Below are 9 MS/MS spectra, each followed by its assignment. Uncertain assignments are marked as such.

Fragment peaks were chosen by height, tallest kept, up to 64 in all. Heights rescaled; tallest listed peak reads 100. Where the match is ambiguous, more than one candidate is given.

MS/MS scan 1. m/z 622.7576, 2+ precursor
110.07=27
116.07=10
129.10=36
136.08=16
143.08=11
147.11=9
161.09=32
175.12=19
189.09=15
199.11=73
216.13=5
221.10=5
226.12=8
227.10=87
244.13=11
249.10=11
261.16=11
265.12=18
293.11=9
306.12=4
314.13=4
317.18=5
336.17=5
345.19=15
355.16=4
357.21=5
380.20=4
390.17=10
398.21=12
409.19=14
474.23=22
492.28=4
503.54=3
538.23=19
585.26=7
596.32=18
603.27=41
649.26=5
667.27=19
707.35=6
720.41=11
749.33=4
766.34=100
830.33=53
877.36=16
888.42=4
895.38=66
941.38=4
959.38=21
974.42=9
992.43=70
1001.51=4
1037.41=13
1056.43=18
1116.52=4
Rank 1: TSPEYEESM[Oxidation]R
Probability correct: 0.99
PTMs: oxidation on M9
Theoretical neutral mass: 1243.5027 Da
Precursor mass error: -1.6 ppm
Intensity explained: 54%
Bond coverage: 7 of 9
Order not shown by the fragments: T1-S2, S8-M9
Peak identities:
| m/z | ion |
|---|---|
| 175.12 | y1 +R |
| 409.19 | y3 +SM[Oxidation] |
| 538.23 | y4 +E |
| 667.27 | y5 +E |
| 830.33 | y6 +Y |
| 959.38 | y7 +E |
| 1056.43 | y8 +P |
| 189.09 | b2 +TS |
| 345.19 | y3-CH4SO |
| 474.23 | y4-CH4SO |
| 603.27 | y5-CH4SO |
| 649.26 | y5-H2O |
| 766.34 | y6-CH4SO |
| 895.38 | y7-CH4SO |
| 992.43 | y8-CH4SO |
| 161.09 | a2 |
| 314.13 | int SPE |
| 390.17 | int PEY |
| 136.08 | imm(Y) |

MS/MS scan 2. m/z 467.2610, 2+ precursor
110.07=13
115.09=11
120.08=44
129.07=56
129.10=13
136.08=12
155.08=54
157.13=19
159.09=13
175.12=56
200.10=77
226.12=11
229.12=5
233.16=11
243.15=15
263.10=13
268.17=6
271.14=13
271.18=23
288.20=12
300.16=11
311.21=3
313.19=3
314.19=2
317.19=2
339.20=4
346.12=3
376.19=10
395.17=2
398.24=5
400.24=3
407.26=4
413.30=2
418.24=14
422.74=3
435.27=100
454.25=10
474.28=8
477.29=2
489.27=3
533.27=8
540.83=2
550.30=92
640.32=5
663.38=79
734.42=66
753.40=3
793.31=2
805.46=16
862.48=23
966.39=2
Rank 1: AGAALDFLR
Probability correct: 0.99
PTMs: none
Theoretical neutral mass: 932.5080 Da
Precursor mass error: -0.6 ppm
Intensity explained: 77%
Bond coverage: 8 of 8
Order not shown by the fragments: none
Peak identities:
| m/z | ion |
|---|---|
| 175.12 | y1 +R |
| 288.20 | y2 +L |
| 435.27 | y3 +F |
| 550.30 | y4 +D |
| 663.38 | y5 +L |
| 734.42 | y6 +A |
| 805.46 | y7 +A |
| 862.48 | y8 +G |
| 129.07 | b2 +AG |
| 200.10 | b3 +A |
| 271.14 | b4 +A |
| 271.18 | y2-NH3 |
| 418.24 | y3-NH3 |
| 533.27 | y4-NH3 |
| 422.74 | y8-H2O(2+) |
| 243.15 | a4 |
| 229.12 | int LD |
| 263.10 | int DF |
| 300.16 | int ALD |
| 313.19 | int GAAL |
| 376.19 | int LDF |
| 489.27 | int LDFL |
| 120.08 | imm(F) |

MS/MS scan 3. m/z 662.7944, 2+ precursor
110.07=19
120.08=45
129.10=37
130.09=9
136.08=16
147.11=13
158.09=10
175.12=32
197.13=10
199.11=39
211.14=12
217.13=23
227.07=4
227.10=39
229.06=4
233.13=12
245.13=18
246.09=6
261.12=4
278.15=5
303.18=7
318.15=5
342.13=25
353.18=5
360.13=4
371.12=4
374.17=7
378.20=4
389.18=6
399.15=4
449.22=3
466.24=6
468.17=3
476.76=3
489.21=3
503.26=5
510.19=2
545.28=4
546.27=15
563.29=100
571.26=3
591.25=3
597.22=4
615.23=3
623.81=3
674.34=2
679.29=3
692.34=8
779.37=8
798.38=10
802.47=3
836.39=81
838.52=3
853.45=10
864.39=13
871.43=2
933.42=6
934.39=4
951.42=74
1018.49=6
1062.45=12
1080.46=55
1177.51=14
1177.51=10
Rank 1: FPEDGSEPYGAR
Probability correct: 0.99
PTMs: none
Theoretical neutral mass: 1323.5731 Da
Precursor mass error: +0.8 ppm
Intensity explained: 74%
Bond coverage: 10 of 11
Order not shown by the fragments: G10-A11
Peak identities:
| m/z | ion |
|---|---|
| 175.12 | y1 +R |
| 303.18 | y3 +GA |
| 466.24 | y4 +Y |
| 563.29 | y5 +P |
| 692.34 | y6 +E |
| 779.37 | y7 +S |
| 836.39 | y8 +G |
| 951.42 | y9 +D |
| 1080.46 | y10 +E |
| 1177.51 | y11 +P |
| 245.13 | b2 +FP |
| 374.17 | b3 +E |
| 158.09 | y1-NH3 |
| 449.22 | y4-NH3 |
| 546.27 | y5-NH3 |
| 934.39 | y9-NH3 |
| 1062.45 | y10-H2O |
| 217.13 | a2 |
| 199.11 | int PE-CO |
| 227.10 | int PE |
| 233.13 | int PY-CO |
| 261.12 | int PY |
| 318.15 | int PYG |
| 342.13 | int PED |
| 389.18 | int PYGA |
| 399.15 | int PEDG |
| 615.23 | int PEDGSE |
| 120.08 | imm(F) |
| 136.08 | imm(Y) |

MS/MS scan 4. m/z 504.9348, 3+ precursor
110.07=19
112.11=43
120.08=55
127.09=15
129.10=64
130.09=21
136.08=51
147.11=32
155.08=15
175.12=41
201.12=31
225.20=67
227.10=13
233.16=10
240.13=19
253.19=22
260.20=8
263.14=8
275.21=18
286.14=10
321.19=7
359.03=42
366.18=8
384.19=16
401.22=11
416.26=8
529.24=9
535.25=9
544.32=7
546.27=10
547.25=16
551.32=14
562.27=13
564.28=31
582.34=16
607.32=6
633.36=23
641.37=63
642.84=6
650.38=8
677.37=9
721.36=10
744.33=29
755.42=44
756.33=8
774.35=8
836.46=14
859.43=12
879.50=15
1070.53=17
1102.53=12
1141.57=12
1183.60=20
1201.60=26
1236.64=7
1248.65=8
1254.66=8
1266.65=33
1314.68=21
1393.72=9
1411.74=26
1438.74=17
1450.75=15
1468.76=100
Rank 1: SLLSM[Oxidation]LSDLQVYK
Probability correct: 0.55
Competing matches: LSMDVTTNNILYK selected as M+1, probability 0.05
The evidence is split between these peptides.
Peak identities (first sequence):
| m/z | ion |
|---|---|
| 147.11 | y1 +K |
| 650.38 | y5 |
| 201.12 | b2 +SL |
| 129.10 | y1-H2O |
| 130.09 | y1-NH3 |
| 633.36 | y5-NH3 |
| 136.08 | imm(Y) |

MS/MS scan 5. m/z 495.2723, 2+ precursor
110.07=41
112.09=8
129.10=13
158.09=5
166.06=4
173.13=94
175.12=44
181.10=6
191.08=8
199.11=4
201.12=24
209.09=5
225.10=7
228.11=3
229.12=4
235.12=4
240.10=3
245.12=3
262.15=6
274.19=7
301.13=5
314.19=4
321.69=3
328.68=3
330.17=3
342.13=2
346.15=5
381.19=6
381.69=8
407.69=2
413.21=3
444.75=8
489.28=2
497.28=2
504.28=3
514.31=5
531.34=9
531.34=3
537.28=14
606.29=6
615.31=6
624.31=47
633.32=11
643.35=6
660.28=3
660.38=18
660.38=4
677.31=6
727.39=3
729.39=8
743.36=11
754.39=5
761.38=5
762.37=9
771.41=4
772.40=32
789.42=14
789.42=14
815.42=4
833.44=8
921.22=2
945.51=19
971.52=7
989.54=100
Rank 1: TVEETVRR
Probability correct: 0.99
PTMs: none
Theoretical neutral mass: 988.5302 Da
Precursor mass error: -0.1 ppm
Intensity explained: 50%
Bond coverage: 5 of 7
Order not shown by the fragments: T5-R7
Peak identities:
| m/z | ion |
|---|---|
| 175.12 | y1 +R |
| 531.34 | y4 +TVR |
| 660.38 | y5 +E |
| 789.42 | y6 +E |
| 444.75 | y7(2+) +V |
| 201.12 | b2 +TV |
| 330.17 | b3 +E |
| 815.42 | b7 |
| 158.09 | y1-NH3 |
| 314.19 | y2-NH3 |
| 514.31 | y4-NH3 |
| 643.35 | y5-NH3 |
| 321.69 | y5-H2O(2+) |
| 771.41 | y6-H2O |
| 772.40 | y6-NH3 |
| 173.13 | a2 |
| 989.54 | precursor |
| 112.09 | imm(R-NH3) |

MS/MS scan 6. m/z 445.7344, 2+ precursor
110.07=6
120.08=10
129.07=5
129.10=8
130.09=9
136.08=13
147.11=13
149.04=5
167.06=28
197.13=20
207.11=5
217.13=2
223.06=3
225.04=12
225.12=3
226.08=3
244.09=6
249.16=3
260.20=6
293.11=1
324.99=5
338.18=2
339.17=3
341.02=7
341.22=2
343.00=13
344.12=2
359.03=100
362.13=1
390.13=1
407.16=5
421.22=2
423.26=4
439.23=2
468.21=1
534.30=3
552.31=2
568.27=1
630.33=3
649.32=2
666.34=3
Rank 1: [Gln->pyro-Glu]-QLQDYLK
Probability correct: 0.95
PTMs: cyclisation to pyroglutamate on the N-terminus
Theoretical neutral mass: 889.4545 Da
Precursor mass error: -0.3 ppm
Intensity explained: 28%
Bond coverage: 4 of 6
Order not shown by the fragments: Q1-L2, Q3-D4
Peak identities:
| m/z | ion |
|---|---|
| 147.11 | y1 +K |
| 260.20 | y2 +L |
| 423.26 | y3 +Y |
| 666.34 | y5 +QD |
| 225.12 | b2 +[Gln->pyro-Glu]-QL |
| 468.21 | b4 +QD |
| 129.10 | y1-H2O |
| 130.09 | y1-NH3 |
| 649.32 | y5-NH3 |
| 207.11 | b2-H2O |
| 197.13 | a2 |
| 407.16 | int QDY |
| 136.08 | imm(Y) |

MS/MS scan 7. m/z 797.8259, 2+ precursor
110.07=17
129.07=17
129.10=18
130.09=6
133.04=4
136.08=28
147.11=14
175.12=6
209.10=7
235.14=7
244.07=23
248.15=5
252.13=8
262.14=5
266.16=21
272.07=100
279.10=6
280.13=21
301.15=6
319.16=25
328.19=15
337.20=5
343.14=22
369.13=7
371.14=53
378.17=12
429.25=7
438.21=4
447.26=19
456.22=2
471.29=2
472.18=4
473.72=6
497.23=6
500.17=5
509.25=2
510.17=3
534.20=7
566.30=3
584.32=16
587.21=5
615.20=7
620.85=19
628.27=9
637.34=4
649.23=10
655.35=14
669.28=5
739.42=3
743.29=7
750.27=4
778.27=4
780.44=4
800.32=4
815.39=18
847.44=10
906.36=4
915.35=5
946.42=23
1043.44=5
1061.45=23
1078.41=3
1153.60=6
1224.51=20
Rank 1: [Gln->pyro-Glu]-QC[Carbamidomethyl]VYDMC[Carbamidomethyl]AHKGDK
Probability correct: 0.99
PTMs: cyclisation to pyroglutamate on the N-terminus, carbamidomethylation on C2 and carbamidomethylation on C7
Theoretical neutral mass: 1593.6374 Da
Precursor mass error: -0.1 ppm
Intensity explained: 75%
Bond coverage: 11 of 12
Order not shown by the fragments: Q1-C2
Peak identities:
| m/z | ion |
|---|---|
| 147.11 | y1 +K |
| 262.14 | y2 +D |
| 319.16 | y3 +G |
| 447.26 | y4 +K |
| 584.32 | y5 +H |
| 655.35 | y6 +A |
| 815.39 | y7 +C[Carbamidomethyl] |
| 946.42 | y8 +M |
| 473.72 | y8(2+) |
| 1061.45 | y9 +D |
| 1224.51 | y10 +Y |
| 272.07 | b2 +[Gln->pyro-Glu]-QC[Carbamidomethyl] |
| 371.14 | b3 +V |
| 534.20 | b4 +Y |
| 649.23 | b5 +D |
| 129.10 | y1-H2O |
| 130.09 | y1-NH3 |
| 301.15 | y3-H2O |
| 429.25 | y4-H2O |
| 566.30 | y5-H2O |
| 637.34 | y6-H2O |
| 1043.44 | y9-H2O |
| 244.07 | a2 |
| 343.14 | a3 |
| 209.10 | int AH |
| 266.16 | int HK |
| 279.10 | int YD |
| 337.20 | int AHK |
| 369.13 | int C[Carbamidomethyl]AH |
| 378.17 | int VYD |
| 438.21 | int HKGD |
| 497.23 | int C[Carbamidomethyl]AHK |
| 500.17 | int MC[Carbamidomethyl]AH |
| 110.07 | imm(H) |
| 133.04 | imm(C(cam)) |
| 136.08 | imm(Y) |

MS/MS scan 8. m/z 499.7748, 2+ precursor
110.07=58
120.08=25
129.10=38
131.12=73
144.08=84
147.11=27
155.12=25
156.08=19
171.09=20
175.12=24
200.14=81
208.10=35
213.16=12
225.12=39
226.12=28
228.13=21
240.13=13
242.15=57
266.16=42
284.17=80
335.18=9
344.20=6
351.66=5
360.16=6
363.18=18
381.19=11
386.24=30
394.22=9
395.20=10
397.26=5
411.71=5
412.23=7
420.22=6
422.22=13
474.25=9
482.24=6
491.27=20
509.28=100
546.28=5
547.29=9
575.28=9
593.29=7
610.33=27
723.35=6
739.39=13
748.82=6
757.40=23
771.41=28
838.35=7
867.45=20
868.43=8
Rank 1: LQFTPQHK
Probability correct: 0.99
PTMs: none
Theoretical neutral mass: 997.5345 Da
Precursor mass error: +0.5 ppm
Intensity explained: 50%
Bond coverage: 6 of 7
Order not shown by the fragments: L1-Q2
Peak identities:
| m/z | ion |
|---|---|
| 147.11 | y1 +K |
| 284.17 | y2 +H |
| 412.23 | y3 +Q |
| 509.28 | y4 +P |
| 610.33 | y5 +T |
| 757.40 | y6 +F |
| 242.15 | b2 +LQ |
| 129.10 | y1-H2O |
| 266.16 | y2-H2O |
| 394.22 | y3-H2O |
| 395.20 | y3-NH3 |
| 491.27 | y4-H2O |
| 739.39 | y6-H2O |
| 867.45 | y7-H2O |
| 868.43 | y7-NH3 |
| 225.12 | b2-NH3 |
| 363.18 | int PQH |
| 110.07 | imm(H) |
| 120.08 | imm(F) |

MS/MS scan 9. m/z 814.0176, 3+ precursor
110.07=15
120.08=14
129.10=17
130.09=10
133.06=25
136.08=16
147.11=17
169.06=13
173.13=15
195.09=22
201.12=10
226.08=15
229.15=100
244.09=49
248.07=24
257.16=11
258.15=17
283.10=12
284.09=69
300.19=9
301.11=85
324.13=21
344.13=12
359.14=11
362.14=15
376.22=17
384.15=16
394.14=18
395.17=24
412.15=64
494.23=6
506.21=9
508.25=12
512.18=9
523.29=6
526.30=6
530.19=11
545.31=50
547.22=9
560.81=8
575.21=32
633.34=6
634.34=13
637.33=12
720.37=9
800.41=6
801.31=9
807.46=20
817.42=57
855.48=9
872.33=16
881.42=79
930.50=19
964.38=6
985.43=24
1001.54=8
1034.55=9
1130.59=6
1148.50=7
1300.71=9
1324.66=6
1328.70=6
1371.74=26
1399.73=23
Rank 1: [Gln->pyro-Glu]-QGDQYSC[Carbamidomethyl]MVGHEALPM[Oxidation]NFTQK
Probability correct: 0.90
PTMs: cyclisation to pyroglutamate on the N-terminus, carbamidomethylation on C7 and oxidation on M16
Theoretical neutral mass: 2439.0294 Da
Precursor mass error: +0.7 ppm
Intensity explained: 53%
Bond coverage: 9 of 20
Order not shown by the fragments: Q1-G2, S6-L14, P15-M16, T19-Q20
Peak identities:
| m/z | ion |
|---|---|
| 147.11 | y1 +K |
| 376.22 | y3 +TQ |
| 523.29 | y4 +F |
| 637.33 | y5 +N |
| 881.42 | y7 +PM[Oxidation] |
| 169.06 | b2 +[Gln->pyro-Glu]-QG |
| 284.09 | b3 +D |
| 412.15 | b4 +Q |
| 575.21 | b5 +Y |
| 129.10 | y1-H2O |
| 130.09 | y1-NH3 |
| 257.16 | y2-H2O |
| 258.15 | y2-NH3 |
| 720.37 | y6-CH4SO |
| 817.42 | y7-CH4SO |
| 1001.54 | y9-CH4SO |
| 1130.59 | y10-CH4SO |
| 1324.66 | y12-CH4SO |
| 394.14 | b4-H2O |
| 384.15 | a4 |
| 547.22 | a5 |
| 301.11 | int GDQ |
| 324.13 | int GHE |
| 359.14 | int PM[Oxidation]N |
| 395.17 | int GHEA |
| 506.21 | int PM[Oxidation]NF |
| 110.07 | imm(H) |
| 120.08 | imm(F) |
| 136.08 | imm(Y) |

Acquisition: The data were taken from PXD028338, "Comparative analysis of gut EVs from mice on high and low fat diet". Organism: Mus musculus. The study asks whether the gut senses metabolic changes and passes them to other tissues through extracellular vesicles. Small intestine-derived extracellular vesicles from mice fed a low-fat diet (healthy) or a high-fat diet (diet-induced prediabetes) were compared by label-free proteomics, with three mice per diet. Conditions of this sample: material: small intestine-derived extracellular vesicles; treatment: high-fat diet; extract: ultracentrifugation and sucrose cushion EV pellet. Protein digestion was performed with trypsin. Data acquired on Q Exactive HF.